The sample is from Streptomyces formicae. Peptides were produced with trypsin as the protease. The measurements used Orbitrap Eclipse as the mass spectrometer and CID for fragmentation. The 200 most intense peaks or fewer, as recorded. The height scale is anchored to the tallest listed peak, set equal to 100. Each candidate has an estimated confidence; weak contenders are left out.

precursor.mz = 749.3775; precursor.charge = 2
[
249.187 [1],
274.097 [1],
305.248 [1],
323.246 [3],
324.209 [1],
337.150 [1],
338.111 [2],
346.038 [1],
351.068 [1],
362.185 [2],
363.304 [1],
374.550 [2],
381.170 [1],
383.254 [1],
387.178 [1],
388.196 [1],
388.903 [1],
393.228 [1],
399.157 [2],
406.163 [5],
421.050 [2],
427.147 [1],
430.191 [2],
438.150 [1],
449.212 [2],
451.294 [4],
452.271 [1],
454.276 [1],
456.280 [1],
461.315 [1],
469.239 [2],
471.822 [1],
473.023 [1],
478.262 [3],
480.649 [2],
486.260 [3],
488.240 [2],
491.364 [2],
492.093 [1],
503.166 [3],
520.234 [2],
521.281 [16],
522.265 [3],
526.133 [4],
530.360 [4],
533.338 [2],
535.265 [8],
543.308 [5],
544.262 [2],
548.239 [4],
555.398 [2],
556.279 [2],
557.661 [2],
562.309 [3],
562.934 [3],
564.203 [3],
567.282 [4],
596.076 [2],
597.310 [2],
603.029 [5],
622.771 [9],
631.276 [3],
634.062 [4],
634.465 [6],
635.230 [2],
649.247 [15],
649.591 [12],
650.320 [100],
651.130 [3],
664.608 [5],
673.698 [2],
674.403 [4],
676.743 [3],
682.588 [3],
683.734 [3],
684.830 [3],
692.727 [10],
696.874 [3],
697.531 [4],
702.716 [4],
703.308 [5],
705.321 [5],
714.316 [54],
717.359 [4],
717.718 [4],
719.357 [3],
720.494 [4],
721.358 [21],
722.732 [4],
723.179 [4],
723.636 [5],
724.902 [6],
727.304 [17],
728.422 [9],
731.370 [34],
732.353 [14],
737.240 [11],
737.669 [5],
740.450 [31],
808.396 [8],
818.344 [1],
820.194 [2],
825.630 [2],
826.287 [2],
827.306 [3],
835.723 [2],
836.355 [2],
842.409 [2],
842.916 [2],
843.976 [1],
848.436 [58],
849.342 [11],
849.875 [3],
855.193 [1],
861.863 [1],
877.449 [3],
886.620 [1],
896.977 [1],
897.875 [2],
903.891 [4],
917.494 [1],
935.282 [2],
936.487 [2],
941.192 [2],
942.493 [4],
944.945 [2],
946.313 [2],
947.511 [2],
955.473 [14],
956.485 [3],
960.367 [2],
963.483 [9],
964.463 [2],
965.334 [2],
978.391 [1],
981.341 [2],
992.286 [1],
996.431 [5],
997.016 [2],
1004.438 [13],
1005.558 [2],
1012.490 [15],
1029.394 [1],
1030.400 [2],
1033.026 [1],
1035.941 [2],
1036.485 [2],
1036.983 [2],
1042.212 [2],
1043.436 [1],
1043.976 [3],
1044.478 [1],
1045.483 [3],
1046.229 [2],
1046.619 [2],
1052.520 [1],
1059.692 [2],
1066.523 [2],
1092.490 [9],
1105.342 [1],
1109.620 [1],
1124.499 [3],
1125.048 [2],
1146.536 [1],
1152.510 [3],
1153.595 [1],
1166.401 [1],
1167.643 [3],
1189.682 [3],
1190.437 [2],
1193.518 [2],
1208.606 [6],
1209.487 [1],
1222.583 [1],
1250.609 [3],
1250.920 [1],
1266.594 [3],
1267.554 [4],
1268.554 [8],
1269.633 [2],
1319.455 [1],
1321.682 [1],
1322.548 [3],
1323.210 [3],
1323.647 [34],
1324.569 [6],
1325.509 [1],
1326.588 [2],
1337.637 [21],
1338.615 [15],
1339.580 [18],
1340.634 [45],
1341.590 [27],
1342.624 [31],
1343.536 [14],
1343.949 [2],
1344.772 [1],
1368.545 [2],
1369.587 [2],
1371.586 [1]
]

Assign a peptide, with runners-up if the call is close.
[+304.2071]-TEDSAFGPVDR (prob. 99%)

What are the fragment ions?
{"486.26": "y4", "543.31": "y5", "848.44": "y8", "963.48": "y9", "1092.49": "y10", "650.32": "b3", "808.40": "b5", "955.47": "b6", "1012.49": "b7", "1208.61": "b9", "1323.65": "b10", "469.24": "y4-NH3", "719.36": "b4-H2O", "956.49": "b6 13C"}

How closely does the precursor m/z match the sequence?
Theory gives m/z 749.3789; the error is then -1.8 ppm.

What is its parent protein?
Argininosuccinate synthase (argG, A0A291QN92), residues 392 to 402.

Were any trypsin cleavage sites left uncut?
No, none.

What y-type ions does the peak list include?
y4, y5, y8, y9 and y10.